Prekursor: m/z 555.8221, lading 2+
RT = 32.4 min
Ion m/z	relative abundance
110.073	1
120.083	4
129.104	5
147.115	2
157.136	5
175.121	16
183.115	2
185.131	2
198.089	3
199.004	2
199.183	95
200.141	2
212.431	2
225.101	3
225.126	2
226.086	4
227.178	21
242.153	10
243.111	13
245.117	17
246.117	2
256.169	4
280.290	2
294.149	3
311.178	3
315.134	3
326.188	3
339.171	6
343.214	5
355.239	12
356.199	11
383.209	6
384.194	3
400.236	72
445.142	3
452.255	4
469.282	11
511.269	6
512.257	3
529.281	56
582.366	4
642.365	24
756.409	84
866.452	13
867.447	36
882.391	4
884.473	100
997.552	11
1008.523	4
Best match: IIQNLEGPAR - very strong, 99%
Mods: none
Elemental formula: C48H83N15O15
Precursor error: +9.3 ppm
Species: Homo sapiens
Measured neutral mass: 1109.630 Da
Residues whose order the peaks leave open: P8-A9
Labelled peaks: 175.12 = y1, 199.18 = a2, 227.18 = b2, 242.15 = IQ internal, 243.11 = QN internal, 326.19 = y3-NH3, 343.21 = y3, 355.24 = b3, 356.20 = IQN internal, 383.21 = y4-NH3, 400.24 = y4, 452.26 = b4-NH3, 469.28 = b4, 511.27 = y5-H2O, 512.26 = y5-NH3, 529.28 = y5, 582.37 = b5, 642.37 = y6, 756.41 = y7, 866.45 = y8-H2O, 867.45 = y8-NH3, 884.47 = y8, 997.55 = y9

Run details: The specimen is from Homo sapiens. How were the ions fragmented? By HCD.